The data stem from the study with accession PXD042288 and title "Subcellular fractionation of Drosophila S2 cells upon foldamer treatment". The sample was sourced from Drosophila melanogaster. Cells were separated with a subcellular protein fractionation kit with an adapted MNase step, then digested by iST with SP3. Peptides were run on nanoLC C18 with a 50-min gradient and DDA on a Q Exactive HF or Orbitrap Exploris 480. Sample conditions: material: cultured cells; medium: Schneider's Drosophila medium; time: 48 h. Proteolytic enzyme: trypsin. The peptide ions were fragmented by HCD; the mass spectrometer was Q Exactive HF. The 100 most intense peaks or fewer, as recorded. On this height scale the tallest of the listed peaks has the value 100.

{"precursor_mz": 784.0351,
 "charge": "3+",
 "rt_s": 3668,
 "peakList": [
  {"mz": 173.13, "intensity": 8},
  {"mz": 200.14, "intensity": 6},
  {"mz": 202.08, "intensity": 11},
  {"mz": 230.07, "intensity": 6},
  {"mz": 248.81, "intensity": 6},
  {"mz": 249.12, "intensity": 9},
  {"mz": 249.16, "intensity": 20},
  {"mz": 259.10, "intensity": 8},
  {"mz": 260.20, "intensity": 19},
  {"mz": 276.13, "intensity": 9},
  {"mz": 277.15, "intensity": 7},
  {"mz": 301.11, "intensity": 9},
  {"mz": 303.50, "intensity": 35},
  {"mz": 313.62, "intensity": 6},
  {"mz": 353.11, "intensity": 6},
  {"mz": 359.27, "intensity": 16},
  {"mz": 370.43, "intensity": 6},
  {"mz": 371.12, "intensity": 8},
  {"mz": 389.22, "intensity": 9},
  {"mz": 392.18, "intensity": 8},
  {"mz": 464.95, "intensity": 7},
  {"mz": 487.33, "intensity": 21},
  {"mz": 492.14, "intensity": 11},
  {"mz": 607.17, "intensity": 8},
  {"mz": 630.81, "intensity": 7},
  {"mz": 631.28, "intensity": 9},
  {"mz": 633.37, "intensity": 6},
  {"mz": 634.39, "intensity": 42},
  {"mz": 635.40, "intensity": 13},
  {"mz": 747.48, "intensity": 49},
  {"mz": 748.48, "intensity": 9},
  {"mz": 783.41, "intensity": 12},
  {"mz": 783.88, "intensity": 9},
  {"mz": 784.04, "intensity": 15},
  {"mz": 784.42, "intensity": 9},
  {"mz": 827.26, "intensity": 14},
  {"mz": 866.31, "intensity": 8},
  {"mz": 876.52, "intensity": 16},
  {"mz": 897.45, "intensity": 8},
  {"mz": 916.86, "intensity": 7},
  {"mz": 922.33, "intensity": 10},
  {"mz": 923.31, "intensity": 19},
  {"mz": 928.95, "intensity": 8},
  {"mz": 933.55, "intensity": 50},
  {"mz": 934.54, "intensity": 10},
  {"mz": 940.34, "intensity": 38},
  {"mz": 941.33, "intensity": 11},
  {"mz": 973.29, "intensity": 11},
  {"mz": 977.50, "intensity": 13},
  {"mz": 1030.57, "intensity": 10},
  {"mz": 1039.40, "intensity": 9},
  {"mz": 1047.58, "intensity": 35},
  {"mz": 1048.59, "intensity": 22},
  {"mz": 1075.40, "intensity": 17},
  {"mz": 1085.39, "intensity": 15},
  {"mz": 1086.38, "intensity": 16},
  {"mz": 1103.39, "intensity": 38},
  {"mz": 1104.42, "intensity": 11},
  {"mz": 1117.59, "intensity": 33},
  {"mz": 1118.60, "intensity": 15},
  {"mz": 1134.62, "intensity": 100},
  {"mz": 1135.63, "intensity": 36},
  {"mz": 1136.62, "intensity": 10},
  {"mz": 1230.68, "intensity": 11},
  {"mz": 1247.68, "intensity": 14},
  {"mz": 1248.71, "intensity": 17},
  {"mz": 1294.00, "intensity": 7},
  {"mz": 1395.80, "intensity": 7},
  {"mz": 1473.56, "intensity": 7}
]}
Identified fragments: 202.08 (SN internal) | 249.16 (a2) | 259.10 (SNG internal) | 260.20 (y2) | 276.13 (FQ internal) | 277.15 (b2) | 301.11 (NGE internal) | 359.27 (y3) | 389.22 (LFQ internal) | 392.18 (b3) | 487.33 (y4) | 492.14 (DM(+15.99)DN internal) | 634.39 (y5) | 635.40 (y5 13C) | 747.48 (y6) | 748.48 (y6 13C) | 784.04 (prec³⁺) | 876.52 (y7) | 897.45 (y16-H2O²⁺) | 922.33 (b8-H2O) | 923.31 (b8-NH3) | 933.55 (y8) | 940.34 (b8) | 1030.57 (y9-NH3) | 1039.40 (b9-CH4SO) | 1047.58 (y9) | 1048.59 (y9 13C) | 1075.40 (a9) | 1085.39 (b9-H2O) | 1086.38 (b9-NH3) | 1103.39 (b9) | 1117.59 (y10-NH3) | 1118.60 (y10-NH3 13C) | 1134.62 (y10) | 1135.63 (y10 13C) | 1136.62 (y10 13C2) | 1230.68 (y11-NH3)
Assignment: IYDM(+15.99)DNDGYISNGELFQVLK
Assignment confidence: high
Not ruled out: nothing close
PTMs: oxidation on M4; Calculated monoisotopic mass: 2349.0835 Da; Observed mass: 2349.083 Da; Residues whose order the peaks leave open: I1-Y2, M4-G8, L19-K20